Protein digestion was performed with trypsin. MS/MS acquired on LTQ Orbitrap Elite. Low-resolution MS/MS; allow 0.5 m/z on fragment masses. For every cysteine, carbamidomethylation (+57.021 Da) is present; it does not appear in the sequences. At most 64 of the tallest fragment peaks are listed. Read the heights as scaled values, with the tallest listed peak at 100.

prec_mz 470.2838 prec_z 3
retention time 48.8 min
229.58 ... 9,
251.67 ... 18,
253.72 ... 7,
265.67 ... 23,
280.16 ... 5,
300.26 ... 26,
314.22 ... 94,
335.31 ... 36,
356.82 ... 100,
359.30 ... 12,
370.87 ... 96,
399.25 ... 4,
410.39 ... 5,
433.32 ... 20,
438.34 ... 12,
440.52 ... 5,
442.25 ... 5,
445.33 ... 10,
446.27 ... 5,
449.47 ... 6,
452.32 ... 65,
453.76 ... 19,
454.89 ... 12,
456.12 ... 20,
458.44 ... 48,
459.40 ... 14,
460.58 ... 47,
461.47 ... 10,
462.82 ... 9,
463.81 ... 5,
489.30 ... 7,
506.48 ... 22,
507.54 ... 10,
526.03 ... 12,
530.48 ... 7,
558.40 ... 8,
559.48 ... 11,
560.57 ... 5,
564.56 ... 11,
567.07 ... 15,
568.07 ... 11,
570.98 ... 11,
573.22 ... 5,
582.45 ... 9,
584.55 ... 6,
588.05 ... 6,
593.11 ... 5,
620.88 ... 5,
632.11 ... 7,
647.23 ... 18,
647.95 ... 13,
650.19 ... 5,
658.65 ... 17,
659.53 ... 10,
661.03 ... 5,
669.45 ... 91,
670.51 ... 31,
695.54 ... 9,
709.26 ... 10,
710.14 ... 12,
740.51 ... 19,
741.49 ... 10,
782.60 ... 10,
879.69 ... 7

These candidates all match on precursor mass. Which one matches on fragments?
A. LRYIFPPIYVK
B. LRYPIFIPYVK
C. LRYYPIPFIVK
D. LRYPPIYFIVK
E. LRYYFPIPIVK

Candidate D: LRYPPIYFIVK. How many b and y ions does each candidate match? 4 for A, 11 for B, 9 for C, 19 for D and 7 for E.

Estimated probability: 0.99
Peak identities:
ion	m/z
y(4)++	253.72
b(4)++	265.67
b(5)++	314.22
y(5)++	335.31
y(3)	359.30
b(6)++	370.87
b(3)	433.32
y(7)++	440.52
b(7)++	452.32
y(4)	506.48
b(8)++	526.03
b(4)	530.48
b(9)++	582.45
b(10)++	632.11
y(5)	669.45
y(5) 13C	670.51
b(6)	740.51
b(6) 13C	741.49
y(6)	782.60
y(7)	879.69